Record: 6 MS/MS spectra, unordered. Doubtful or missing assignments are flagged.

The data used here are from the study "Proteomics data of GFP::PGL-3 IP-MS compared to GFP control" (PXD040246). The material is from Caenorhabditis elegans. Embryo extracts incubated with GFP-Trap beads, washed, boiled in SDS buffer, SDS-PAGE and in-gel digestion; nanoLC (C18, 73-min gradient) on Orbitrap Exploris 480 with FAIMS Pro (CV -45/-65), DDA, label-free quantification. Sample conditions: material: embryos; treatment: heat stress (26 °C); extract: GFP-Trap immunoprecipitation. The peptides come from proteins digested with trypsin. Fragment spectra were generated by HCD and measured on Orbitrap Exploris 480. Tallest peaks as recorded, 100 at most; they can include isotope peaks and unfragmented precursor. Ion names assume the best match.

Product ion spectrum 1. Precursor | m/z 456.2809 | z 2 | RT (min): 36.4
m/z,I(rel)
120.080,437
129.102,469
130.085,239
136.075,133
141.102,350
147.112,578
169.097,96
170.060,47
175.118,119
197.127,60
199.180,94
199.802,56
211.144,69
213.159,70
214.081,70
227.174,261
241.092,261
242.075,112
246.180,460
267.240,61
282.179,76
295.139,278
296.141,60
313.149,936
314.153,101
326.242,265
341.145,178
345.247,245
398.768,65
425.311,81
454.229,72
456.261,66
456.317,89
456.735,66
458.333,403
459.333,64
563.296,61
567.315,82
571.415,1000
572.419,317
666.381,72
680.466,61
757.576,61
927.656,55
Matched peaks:
147.11  y1 +K
246.18  y2 +V
345.25  y3 +V
458.33  y4 +L
571.42  y5 +I
242.08  b3 +GDS[Dehydrated]
341.15  b4 +V
454.23  b5 +I
567.32  b6 +L
666.38  b7 +V
129.10  y1-H2O
130.09  y1-NH3
214.08  a3
313.15  a4
141.10  internal S[Dehydrated]V-CO
169.10  internal S[Dehydrated]V
199.18  internal IL-CO
213.16  internal VI
227.17  internal IL
282.18  internal S[Dehydrated]VI
326.24  internal VIL
425.31  internal VILV
314.15  a4 isotope
459.33  y4 isotope
572.42  y5 isotope
ID: GDS[Dehydrated]VILVVK
How sure: 45%
Alternative assignments: GD[Dehydrated]SVILVVK 40%
Positional isomers that this scan does not fully resolve.
From protein: Probable small nuclear ribonucleoprotein Sm D2 (snr-4, Q18786)
Precursor neutral mass: 910.547 Da

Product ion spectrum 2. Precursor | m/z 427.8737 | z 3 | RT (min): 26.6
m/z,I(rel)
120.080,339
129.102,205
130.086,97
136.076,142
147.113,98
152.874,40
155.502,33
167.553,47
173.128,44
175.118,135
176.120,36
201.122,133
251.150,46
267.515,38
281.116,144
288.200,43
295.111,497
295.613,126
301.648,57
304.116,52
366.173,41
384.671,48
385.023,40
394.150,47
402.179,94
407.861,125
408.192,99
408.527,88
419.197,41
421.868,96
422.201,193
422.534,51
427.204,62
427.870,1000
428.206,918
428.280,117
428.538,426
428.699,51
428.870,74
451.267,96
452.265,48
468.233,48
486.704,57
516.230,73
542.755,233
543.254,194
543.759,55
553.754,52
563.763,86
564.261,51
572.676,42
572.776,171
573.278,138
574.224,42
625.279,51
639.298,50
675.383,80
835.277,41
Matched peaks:
175.12  y1 +R
288.20  y2 +L
451.27  y3 +Y
366.17  y5^2+ +E[Cation:Ca]L
516.23  y7^2+ +YH
572.78  y8^2+ +L
251.15  b2 +HL
563.76  y8-H2O^2+
421.87  parent-H2O^3+
422.20  parent-NH3^3+
427.87  parent^3+
136.08  immonium Y
176.12  y1 isotope
422.53  parent-NH3^3+ isotope
428.21  parent^3+ isotope
428.54  parent^3+ 2nd isotope
428.87  parent^3+ 3rd isotope
564.26  y8-H2O^2+ isotope
573.28  y8^2+ isotope
ID: HLYHELYLR, carrying a calcium ion in place of two protons (+37.947 Da) at an undetermined site
How sure: 90%
Alternative assignments: n/a
From protein: Large ribosomal subunit protein eL19 (rpl-19, O02639)
Precursor neutral mass: 1280.599 Da

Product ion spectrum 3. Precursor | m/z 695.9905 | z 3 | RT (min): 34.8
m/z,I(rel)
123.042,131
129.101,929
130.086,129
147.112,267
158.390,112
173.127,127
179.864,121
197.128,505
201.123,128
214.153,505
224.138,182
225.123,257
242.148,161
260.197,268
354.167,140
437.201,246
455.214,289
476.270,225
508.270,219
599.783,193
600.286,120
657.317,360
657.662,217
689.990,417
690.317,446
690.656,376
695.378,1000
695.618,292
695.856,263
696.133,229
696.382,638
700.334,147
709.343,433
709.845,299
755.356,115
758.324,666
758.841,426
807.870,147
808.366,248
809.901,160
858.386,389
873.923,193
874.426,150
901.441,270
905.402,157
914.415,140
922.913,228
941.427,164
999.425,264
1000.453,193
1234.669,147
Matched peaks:
147.11  y1 +K
260.20  y2 +I
476.27  y4 +SE
999.43  y8
599.78  y10^2+ +AK
758.32  y13^2+ +SDD
807.87  y14^2+ +V
858.39  y15^2+ +T
922.91  y16^2+ +E
242.15  b2 +QL
129.10  y1-H2O
130.09  y1-NH3
901.44  y8-H3PO4
709.34  y13-H3PO4^2+
873.92  y16-H3PO4^2+
914.42  y16-NH3^2+
224.14  b2-H2O
225.12  b2-NH3
354.17  b3-NH3
455.21  b4-NH3
755.36  b7-H2O
941.43  b9-H2O
214.15  a2
689.99  parent-H2O^3+
173.13  internal TV-CO
201.12  internal TV
600.29  y10^2+ isotope
709.85  y13-H3PO4^2+ isotope
808.37  y14^2+ isotope
874.43  y16-H3PO4^2+ isotope
ID: QLETVSDDAKS[Phospho]DIQSEIK
How sure: 65%
Alternative assignments: QLETVSDDAKSDIQS[Phospho]EIK 10%; QLETVS[Phospho]DDAKSDIQSEIK 5%
Positional isomers that this scan does not fully resolve.
From protein: Tetratricopeptide SHNi-TPR domain-containing protein (nasp-2, O17687)
Precursor neutral mass: 2084.950 Da

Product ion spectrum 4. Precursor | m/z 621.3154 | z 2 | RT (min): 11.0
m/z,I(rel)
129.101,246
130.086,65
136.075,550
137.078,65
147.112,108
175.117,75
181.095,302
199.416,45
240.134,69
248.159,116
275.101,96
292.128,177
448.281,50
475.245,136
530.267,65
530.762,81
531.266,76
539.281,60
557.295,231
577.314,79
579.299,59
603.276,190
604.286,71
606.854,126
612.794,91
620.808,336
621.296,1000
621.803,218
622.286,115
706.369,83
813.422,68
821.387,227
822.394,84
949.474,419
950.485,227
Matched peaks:
147.11  y1 +K
248.16  y2 +T
448.28  y4 +SL
577.31  y5 +E
706.37  y6 +E
821.39  y7 +D
949.47  y8 +K
475.25  y8^2+
539.28  y9^2+ +Q
292.13  b2 +YQ
129.10  y1-H2O
130.09  y1-NH3
530.27  y9-H2O^2+
530.76  y9-NH3^2+
275.10  b2-NH3
620.81  parent^2+
136.08  immonium Y
137.08  immonium Y isotope
531.27  y9-NH3^2+ isotope
822.39  y7 isotope
950.49  y8 isotope
ID: YQKDEESLTK at M+1
How sure: 90%
Alternative assignments: n/a
Modified residues: none
Calculated mass: 1239.5983 Da
Explained intensity: 56%
From protein: Uncharacterized protein T09B9.4 (T09B9.4, Q09350)
Precursor neutral mass: 1240.616 Da (M+1 peak)

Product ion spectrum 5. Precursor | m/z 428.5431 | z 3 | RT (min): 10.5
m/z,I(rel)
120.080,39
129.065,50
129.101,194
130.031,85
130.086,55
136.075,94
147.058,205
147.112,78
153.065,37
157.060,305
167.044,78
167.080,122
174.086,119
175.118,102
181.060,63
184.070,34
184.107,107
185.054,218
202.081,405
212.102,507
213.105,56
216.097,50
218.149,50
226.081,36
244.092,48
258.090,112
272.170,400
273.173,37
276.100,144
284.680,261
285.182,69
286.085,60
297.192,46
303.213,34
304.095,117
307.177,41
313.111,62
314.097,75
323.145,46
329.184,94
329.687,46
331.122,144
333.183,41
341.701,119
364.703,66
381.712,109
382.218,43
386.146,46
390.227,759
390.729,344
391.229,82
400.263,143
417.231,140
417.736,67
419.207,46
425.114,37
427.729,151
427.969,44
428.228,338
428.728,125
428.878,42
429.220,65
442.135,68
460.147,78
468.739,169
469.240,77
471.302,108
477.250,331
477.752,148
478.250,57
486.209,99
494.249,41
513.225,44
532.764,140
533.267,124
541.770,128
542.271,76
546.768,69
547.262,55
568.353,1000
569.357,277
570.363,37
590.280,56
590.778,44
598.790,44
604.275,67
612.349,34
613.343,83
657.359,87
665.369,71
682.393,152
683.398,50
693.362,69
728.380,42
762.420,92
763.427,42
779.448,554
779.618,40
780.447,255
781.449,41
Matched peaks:
175.12  y1 +R
272.17  y2 +P
400.26  y3 +K
471.30  y4 +A
568.35  y5 +P
284.68  y5^2+
682.39  y6 +N
341.70  y6^2+
779.45  y7 +P
390.23  y7^2+
477.25  y8^2+ +C[Propionamide]
541.77  y9^2+ +E
598.79  y10^2+ +N
202.08  b2 +SN
331.12  b3 +E
665.37  y6-NH3
762.42  y7-NH3
381.71  y7-NH3^2+
468.74  y8-NH3^2+
532.76  y9-H2O^2+
590.28  y10-NH3^2+
184.07  b2-H2O
185.05  b2-NH3
313.11  b3-H2O
314.10  b3-NH3
174.09  a2
184.11  internal PN-CO
212.10  internal PN
216.10  internal NE-CO
226.08  internal NE-H2O
244.09  internal NE
276.10  internal EC[Propionamide]-CO
286.09  internal EC[Propionamide]-H2O
297.19  internal PAK
304.10  internal EC[Propionamide]
386.15  internal C[Propionamide]PN
213.11  internal PN isotope
273.17  y2 isotope
285.18  y5^2+ isotope
390.73  y7^2+ isotope
391.23  y7^2+ 2nd isotope
469.24  y8-NH3^2+ isotope
477.75  y8^2+ isotope
478.25  y8^2+ 2nd isotope
533.27  y9-H2O^2+ isotope
542.27  y9^2+ isotope
569.36  y5 isotope
570.36  y5 2nd isotope
590.78  y10-NH3^2+ isotope
683.40  y6 isotope
763.43  y7-NH3 isotope
780.45  y7 isotope
781.45  y7 2nd isotope
ID: SNEC[Propionamide]PNPAKPR
How sure: 90%
Alternative assignments: n/a
Modified residues: propionamide on C4
Calculated mass: 1282.6088 Da
Explained intensity: 69%
Precursor neutral mass: 1282.607 Da

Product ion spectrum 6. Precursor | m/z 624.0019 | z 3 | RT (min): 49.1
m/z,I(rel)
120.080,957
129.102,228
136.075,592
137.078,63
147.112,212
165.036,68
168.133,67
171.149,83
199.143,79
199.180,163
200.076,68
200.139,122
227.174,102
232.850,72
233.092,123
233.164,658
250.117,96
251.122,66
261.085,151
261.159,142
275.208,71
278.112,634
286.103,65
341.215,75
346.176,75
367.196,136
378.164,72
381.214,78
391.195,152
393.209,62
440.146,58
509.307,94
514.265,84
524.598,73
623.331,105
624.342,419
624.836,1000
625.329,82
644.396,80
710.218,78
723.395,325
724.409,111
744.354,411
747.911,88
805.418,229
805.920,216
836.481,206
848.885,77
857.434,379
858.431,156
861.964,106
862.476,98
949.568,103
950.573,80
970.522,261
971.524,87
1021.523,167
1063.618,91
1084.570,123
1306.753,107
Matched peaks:
147.11  y1 +K
275.21  y2 +K
509.31  y4 +SF
723.40  y6 +VD
836.48  y7 +L
949.57  y8 +L
1063.62  y9 +N
1306.75  y11 +S[Formyl]K
747.91  y13^2+ +ST
805.42  y14^2+ +D
861.96  y15^2+ +L
261.16  b2 +FL
129.10  y1-H2O
233.16  a2
341.22  internal NLL
120.08  immonium F
805.92  y14^2+ isotope
950.57  y8 isotope
ID: FLDSTS[Formyl]KNLLVDSFKK
How sure: 40%
Alternative assignments: FLDS[Formyl]TSKNLLVDSFKK 30%; FLDST[Formyl]SKNLLVDSFKK 15%
Positional isomers that this scan does not fully resolve.
From protein: Guanyl-specific ribonuclease pgl-1 (pgl-1, Q9TZQ3)
Precursor neutral mass: 1868.984 Da